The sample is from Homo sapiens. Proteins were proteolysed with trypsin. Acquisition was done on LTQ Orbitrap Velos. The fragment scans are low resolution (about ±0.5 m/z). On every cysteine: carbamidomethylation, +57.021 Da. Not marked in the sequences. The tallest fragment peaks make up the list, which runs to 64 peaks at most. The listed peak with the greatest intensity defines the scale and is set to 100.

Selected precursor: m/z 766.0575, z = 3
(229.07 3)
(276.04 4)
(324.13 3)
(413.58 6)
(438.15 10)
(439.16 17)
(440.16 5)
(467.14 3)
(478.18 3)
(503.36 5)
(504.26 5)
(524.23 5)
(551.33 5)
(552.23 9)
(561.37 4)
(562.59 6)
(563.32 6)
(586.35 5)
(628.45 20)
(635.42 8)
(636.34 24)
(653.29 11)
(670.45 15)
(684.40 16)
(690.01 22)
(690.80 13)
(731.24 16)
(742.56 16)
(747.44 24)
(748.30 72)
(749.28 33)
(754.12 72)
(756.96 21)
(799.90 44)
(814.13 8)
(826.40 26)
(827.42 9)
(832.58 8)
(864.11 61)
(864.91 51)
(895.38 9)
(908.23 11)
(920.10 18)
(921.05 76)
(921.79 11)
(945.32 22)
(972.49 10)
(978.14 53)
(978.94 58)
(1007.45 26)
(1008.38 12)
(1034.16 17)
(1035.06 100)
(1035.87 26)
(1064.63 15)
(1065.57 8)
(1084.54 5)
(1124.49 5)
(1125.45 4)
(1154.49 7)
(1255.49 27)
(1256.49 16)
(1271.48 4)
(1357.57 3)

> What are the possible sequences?
1) QVLDLEDLVFTQGSHFMANK[+4.0251]	99%

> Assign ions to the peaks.
b3-NH3 = 324.13, b4-H2O = 438.15, b4-NH3 = 439.16, b4-NH3 isotope = 440.16, y4 = 467.14, b5-H2O = 551.33, b5-NH3 = 552.23, y10++ = 562.59, b11-H2O++ = 628.45, y11++ = 636.34, a6 = 670.45, y13++ = 742.56, y14++ = 799.90, y15++ = 864.11, y8 = 895.38, y16++ = 921.05, y17++ = 978.94, b9-H2O or b18-H2O++ = 1007.45, y18++ = 1035.06, b19-H2O++ = 1064.63, y19++ = 1084.54, y10 = 1124.49, y10 isotope = 1125.45, y11 = 1271.48

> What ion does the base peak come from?
m/z 1035.06 represents y18++, namely the last 18 residues (LDLEDLVFTQGSHFMANK), charge 2+.

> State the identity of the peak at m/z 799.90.
The signal at m/z 799.90 is annotated y14++: the last 14 residues (DLVFTQGSHFMANK), charge 2+.

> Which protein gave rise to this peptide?
U5 small nuclear ribonucleoprotein 200 kDa helicase (SNRNP200, O75643), residues 407 to 426.

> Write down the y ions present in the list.
y4, y8, y10, y11, y13, y14, y15, y16, y17, y18 and y19.